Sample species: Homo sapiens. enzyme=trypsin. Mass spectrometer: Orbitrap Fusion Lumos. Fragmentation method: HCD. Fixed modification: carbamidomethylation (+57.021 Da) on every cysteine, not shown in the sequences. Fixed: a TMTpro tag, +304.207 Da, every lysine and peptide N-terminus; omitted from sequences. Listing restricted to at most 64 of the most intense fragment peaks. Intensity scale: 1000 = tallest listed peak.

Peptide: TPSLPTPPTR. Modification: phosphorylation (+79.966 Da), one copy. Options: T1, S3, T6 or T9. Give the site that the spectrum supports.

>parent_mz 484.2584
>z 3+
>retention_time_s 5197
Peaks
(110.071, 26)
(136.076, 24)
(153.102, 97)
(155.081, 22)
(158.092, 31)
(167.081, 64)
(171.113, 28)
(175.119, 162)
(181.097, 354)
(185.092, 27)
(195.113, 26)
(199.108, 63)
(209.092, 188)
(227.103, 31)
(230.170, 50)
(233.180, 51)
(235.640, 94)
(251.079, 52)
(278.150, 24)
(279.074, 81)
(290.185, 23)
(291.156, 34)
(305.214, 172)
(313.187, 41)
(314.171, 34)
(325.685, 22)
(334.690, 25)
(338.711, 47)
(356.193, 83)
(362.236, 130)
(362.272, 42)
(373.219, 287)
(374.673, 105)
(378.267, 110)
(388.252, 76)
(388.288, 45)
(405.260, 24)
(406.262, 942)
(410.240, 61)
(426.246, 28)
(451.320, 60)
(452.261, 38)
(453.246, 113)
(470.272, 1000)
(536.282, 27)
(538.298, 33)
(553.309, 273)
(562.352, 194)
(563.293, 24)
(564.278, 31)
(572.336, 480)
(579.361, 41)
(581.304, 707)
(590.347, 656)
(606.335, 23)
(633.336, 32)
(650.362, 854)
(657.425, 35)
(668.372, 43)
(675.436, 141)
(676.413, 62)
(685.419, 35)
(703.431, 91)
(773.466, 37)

Assigned site T6: TPSLPT(+79.97)PPTR. Supporting ion data: y6 2+ at 374.673, b3 at 590.347 and b4 at 703.431. Fit: T6, not S3. T6, not T9, is consistent with y4 2+ at 235.640, y3 at 373.219 and y4 at 470.272. The ions y6 2+ at 374.673, b1 at 406.262 and b3 at 590.347 fit T6 and not T1.

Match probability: 99%
Marked peaks: 158.09: y1-NH3, 167.08: int. PS-H2O, 171.11: int. PT-CO, 175.12: y1, 181.10: int. PT-H2O, 185.09: int. PS, 195.11: int. PP, 199.11: int. PT, 235.64: y4 2+, 251.08: int. PT(+79.97)-CO, 279.07: int. PT(+79.97), 305.21: intact tag, 325.69: y6-H3PO4 2+, 356.19: y3-NH3, 373.22: y3, 374.67: y6 2+, 378.27: a1, 406.26: b1, 452.26: y4-H2O, 453.25: y4-NH3, 470.27: y4, 553.31: y5-H3PO4, 562.35: a3, 572.34: b3-H2O, 590.35: b3, 650.36: y6-H3PO4, 675.44: a4, 685.42: b4-H2O, 703.43: b4